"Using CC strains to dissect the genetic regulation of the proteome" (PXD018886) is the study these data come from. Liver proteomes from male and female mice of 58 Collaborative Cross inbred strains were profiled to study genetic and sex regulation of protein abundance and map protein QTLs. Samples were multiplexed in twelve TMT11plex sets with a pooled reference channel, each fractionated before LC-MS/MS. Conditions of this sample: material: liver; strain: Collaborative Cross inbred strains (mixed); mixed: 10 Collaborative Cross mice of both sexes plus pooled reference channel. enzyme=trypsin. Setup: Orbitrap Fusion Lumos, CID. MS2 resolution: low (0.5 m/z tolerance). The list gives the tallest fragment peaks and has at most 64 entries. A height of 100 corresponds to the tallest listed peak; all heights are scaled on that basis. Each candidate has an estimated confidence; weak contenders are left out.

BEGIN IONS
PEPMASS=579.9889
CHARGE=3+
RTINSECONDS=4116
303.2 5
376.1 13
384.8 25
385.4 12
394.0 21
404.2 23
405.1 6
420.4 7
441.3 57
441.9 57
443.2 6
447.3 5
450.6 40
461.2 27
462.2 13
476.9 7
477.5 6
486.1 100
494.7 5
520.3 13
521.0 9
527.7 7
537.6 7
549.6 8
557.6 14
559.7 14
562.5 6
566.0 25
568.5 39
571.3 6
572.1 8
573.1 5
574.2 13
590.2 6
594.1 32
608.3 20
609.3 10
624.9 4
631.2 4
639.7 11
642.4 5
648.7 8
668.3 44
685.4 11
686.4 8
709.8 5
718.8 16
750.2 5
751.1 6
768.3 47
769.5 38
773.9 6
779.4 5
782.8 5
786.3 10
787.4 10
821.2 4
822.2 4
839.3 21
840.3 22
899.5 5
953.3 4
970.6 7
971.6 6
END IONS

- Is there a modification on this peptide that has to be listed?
  Yes, list a TMT 6/10/11-plex tag on the N-terminus and carbamidomethylation on C9.

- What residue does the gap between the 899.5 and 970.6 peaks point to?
  Delta = 71.1; match: alanine (A) (residue mass 71.0).

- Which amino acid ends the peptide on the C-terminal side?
  The residue is arginine (R).

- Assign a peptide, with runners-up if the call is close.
  (+229.16)-TAVALTLAC(+57.02)FGTQR - confident, 99%

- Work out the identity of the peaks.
  384.8 [y_6++]; 404.2 [y_3]; 405.1 [y_3 isotope]; 441.3 [b_7-H2O++]; 443.2 [y_4-H2O]; 450.6 [b_7++]; 461.2 [y_4]; 486.1 [b_8++]; 566.0 [b_9++]; 574.2 [prec-H2O+++]; 608.3 [y_5]; 609.3 [y_5 isotope]; 639.7 [b_10++]; 668.3 [b_11++]; 685.4 [b_5]; 718.8 [b_12++]; 768.3 [y_6]; 839.3 [y_7]; 899.5 [b_7]; 970.6 [b_8]

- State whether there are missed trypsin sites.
  None were missed.

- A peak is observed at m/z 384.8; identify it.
  m/z 384.8 is labelled y_6++, which refers to the last 6 residues (CFGTQR), charge 2+.

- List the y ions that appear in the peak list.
  y3, y4, y5, y6 and y7.